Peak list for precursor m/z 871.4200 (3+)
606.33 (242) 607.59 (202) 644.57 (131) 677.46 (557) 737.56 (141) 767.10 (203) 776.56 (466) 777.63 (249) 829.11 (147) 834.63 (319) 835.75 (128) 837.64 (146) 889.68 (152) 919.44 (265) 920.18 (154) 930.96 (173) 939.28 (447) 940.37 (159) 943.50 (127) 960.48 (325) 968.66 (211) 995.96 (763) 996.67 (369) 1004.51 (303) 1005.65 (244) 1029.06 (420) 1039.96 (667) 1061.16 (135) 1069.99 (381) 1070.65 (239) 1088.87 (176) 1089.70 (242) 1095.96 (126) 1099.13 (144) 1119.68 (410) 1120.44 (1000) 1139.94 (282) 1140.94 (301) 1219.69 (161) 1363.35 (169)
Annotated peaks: [(606.33, "y5"), (677.46, "y6 +A"), (776.56, "y7 +V"), (889.68, "y8 +L"), (960.48, "y9 +A"), (1088.87, "y11 +GA"), (767.10, "y16²⁺"), (939.28, "y19²⁺ +Q[Deamidated]SE"), (995.96, "y20²⁺ +L"), (1069.99, "y21²⁺ +F"), (1120.44, "y22²⁺ +T"), (968.66, "b19²⁺"), (1039.96, "b21²⁺ +AA"), (1139.94, "b23²⁺ +VT"), (1219.69, "b24²⁺ +C[Carbamidomethyl]"), (943.50, "y9-NH3"), (1070.65, "y11-H2O"), (777.63, "y7 iso1")]
Best candidate: C[Carbamidomethyl]NVTFLQ[Deamidated]SEDGSGKGAALVAAVTC[Carbamidomethyl]R
Chance of being right: 60%
Alternatives: C[Carbamidomethyl]N[Deamidated]VTFLQSEDGSGKGAALVAAVTC[Carbamidomethyl]R (15%)
Neutral mass: 2611.238 Da

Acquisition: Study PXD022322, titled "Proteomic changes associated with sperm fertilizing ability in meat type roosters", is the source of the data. The sample under study is from Gallus gallus. Sample details: material: spermatozoa. The protein sample was treated with trypsin for digestion. Spectrometer: LTQ Orbitrap Velos. Fragment m/z values are accurate only to about 0.5.